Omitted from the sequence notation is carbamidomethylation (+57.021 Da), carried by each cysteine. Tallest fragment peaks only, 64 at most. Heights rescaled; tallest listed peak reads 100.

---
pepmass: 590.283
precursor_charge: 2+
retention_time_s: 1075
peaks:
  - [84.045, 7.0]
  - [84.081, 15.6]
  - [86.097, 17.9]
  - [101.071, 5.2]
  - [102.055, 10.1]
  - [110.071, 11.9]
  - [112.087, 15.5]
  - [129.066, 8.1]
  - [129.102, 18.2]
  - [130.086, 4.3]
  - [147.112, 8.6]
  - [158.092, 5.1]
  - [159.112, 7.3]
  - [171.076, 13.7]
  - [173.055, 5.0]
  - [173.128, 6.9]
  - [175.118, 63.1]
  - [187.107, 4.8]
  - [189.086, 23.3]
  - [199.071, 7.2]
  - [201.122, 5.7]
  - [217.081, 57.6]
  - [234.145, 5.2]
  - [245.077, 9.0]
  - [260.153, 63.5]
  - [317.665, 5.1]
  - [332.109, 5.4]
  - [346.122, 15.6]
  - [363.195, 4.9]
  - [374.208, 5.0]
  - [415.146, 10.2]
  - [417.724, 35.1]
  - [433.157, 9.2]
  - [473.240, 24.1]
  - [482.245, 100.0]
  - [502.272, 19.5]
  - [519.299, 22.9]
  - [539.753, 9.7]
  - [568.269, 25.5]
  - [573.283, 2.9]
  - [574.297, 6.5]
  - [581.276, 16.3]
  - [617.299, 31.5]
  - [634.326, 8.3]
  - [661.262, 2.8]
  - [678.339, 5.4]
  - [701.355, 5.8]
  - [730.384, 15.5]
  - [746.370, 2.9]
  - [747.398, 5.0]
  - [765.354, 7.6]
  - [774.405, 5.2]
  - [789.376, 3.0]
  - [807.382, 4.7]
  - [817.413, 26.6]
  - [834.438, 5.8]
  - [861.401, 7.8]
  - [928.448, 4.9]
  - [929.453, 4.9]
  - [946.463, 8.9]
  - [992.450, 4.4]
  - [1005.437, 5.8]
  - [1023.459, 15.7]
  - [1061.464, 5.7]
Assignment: TDESLDSTRR (prob. 99%)
Molecular formula: C45H78N16O21 | Calculated mass: 1178.5527 Da | Explained intensity: 68% | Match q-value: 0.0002 | Species: Mytilus edulis | Precursor neutral mass: 1178.551 Da | Order not fixed by the main ion series: S7-R9
Assigned peaks: 84.045 -> immonium E-H2O | 86.097 -> immonium L/I | 102.055 -> immonium E | 112.087 -> immonium R-NH3 | 158.092 -> y1-NH3 | 173.128 -> internal SL-CO | 175.118 -> y1 | 189.086 -> a2 | 199.071 -> b2-H2O | 201.122 -> internal SL | 217.081 -> b2 | 245.077 -> internal DE | 317.665 -> y5 2+ | 332.109 -> internal DES | 346.122 -> b3 | 374.208 -> y6 2+ | 415.146 -> b4-H2O | 417.724 -> y7 2+ | 433.157 -> b4 | 473.240 -> y8-H2O 2+ | 482.245 -> y8 2+ | 502.272 -> y4-NH3 | 519.299 -> y4 | 539.753 -> y9 2+ | 581.276 -> parent-H2O 2+ | 617.299 -> y5-NH3 | 634.326 -> y5 | 661.262 -> b6 | 730.384 -> y6-NH3 | 747.398 -> y6 | 817.413 -> y7-NH3 | 834.438 -> y7 | 946.463 -> y8-NH3 | 1005.437 -> b9

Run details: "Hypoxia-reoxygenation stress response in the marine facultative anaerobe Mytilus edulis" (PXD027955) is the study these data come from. The sample comes from Mytilus edulis. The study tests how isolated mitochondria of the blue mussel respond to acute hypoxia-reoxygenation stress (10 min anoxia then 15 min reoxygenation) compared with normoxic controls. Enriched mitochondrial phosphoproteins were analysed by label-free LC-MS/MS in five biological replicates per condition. Experimental condition: material: digestive gland mitochondria; extract: phosphoprotein enrichment; treatment: hypoxia-reoxygenation (10 min anoxia, 15 min reoxygenation). Proteolysis was carried out with trypsin. Instrument for these spectra: Q Exactive.